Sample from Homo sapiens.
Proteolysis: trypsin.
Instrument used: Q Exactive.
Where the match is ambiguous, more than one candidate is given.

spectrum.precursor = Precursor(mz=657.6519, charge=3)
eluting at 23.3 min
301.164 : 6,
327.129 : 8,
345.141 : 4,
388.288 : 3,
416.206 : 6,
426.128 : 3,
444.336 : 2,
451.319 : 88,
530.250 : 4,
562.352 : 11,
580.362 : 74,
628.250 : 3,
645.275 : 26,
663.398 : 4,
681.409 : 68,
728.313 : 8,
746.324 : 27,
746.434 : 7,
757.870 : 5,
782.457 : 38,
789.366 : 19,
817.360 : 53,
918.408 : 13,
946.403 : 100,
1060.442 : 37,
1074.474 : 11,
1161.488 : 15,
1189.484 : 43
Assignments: 451.319 (y1+); 580.362 (y2+); 681.409 (y3+); 782.457 (y4+); 416.206 (b3+); 530.250 (b4+); 645.275 (b5+); 746.324 (b6+); 817.360 (b7+); 946.403 (b8+); 1060.442 (b9+); 1189.484 (b10+); 562.352 (y2-H2O+); 663.398 (y3-H2O+); 628.250 (b5-NH3+); 728.313 (b6-H2O+); 789.366 (a7+); 918.408 (a8+); 1161.488 (a10+); 327.129 (internal NET-H2O); 345.141 (internal NET)
First choice: RMQNDTAENETTEK[+304.2071] (99%)
Mods: a TMTpro tag on K14
Theoretical neutral mass: 1969.9336 Da
Explained intensity: 95%
Bond coverage: 11 of 13
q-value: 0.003
Residues whose order the peaks leave open: R1-Q3